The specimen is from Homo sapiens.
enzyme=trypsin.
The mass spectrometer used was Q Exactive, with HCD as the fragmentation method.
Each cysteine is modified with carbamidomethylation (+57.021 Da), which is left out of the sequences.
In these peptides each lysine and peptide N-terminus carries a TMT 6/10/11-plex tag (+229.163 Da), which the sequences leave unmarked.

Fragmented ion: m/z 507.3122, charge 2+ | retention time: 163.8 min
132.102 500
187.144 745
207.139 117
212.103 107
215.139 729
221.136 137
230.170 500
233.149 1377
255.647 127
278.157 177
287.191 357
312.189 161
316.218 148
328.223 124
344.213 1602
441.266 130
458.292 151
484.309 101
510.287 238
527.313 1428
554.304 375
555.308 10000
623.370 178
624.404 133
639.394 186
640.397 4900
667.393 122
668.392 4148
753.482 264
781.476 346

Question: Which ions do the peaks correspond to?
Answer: 132.10 is y1; 212.10 is internal PN; 215.14 is y2-H2O; 230.17 is tag ion; 233.15 is y2; 287.19 is b1; 316.22 is a2; 328.22 is y3-H2O; 344.21 is b2; 441.27 is b3; 527.31 is a4; 555.31 is b4; 640.40 is a5; 668.39 is b5; 753.48 is a6; 781.48 is b6

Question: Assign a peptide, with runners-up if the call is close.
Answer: GGPNIITL
Probability: 0.99

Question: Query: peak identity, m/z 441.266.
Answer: The peak at m/z 441.266 is b3: the first 3 residues (GGP), charge 1+.

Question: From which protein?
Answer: Casein kinase II subunit alpha (CSNK2A1, P68400), residues 90 to 97 (other genes whose proteins hold it: 1).

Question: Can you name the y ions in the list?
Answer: y1 and y2.

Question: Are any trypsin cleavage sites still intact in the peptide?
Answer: Zero.